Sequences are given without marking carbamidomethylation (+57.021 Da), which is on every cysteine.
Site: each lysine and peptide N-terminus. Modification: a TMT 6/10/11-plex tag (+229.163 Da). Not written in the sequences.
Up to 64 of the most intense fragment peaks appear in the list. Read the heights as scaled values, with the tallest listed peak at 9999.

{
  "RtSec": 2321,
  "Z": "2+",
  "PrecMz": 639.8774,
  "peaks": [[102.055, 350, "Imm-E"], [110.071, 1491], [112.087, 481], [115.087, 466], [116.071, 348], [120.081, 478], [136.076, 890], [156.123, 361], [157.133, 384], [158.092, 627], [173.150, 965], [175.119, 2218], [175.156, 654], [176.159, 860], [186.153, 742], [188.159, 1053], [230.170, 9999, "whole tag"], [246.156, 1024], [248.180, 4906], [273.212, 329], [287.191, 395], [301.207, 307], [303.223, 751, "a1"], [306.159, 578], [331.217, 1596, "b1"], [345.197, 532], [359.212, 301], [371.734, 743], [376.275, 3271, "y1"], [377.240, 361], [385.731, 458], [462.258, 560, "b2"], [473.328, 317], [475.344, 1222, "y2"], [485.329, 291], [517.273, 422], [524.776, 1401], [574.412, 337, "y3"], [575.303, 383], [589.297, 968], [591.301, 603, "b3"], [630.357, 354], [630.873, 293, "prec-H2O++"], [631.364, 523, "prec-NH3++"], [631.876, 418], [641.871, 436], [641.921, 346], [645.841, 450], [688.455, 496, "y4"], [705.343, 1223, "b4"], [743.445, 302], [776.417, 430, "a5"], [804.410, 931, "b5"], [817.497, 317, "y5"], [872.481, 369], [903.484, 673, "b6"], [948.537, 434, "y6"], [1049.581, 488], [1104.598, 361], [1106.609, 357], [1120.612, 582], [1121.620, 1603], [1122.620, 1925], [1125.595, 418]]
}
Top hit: TMENVVK, high, 99%
Elemental formula: C50[13C]8H101N11[15N]2O16S; Mass error: -1.3 ppm; Bond coverage: 6 of 6; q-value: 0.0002; Order taken from the database: none

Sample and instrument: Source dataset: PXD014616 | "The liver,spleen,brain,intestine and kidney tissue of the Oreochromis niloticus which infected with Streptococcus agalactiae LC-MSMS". Organism of origin: Oreochromis niloticus niloticus. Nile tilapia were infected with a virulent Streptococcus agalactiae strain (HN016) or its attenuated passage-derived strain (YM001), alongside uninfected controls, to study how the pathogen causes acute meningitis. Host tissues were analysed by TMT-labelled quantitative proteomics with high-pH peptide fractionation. Conditions of this sample: fraction: 10. Protease: trypsin. How were the spectra acquired? On Q Exactive, using HCD.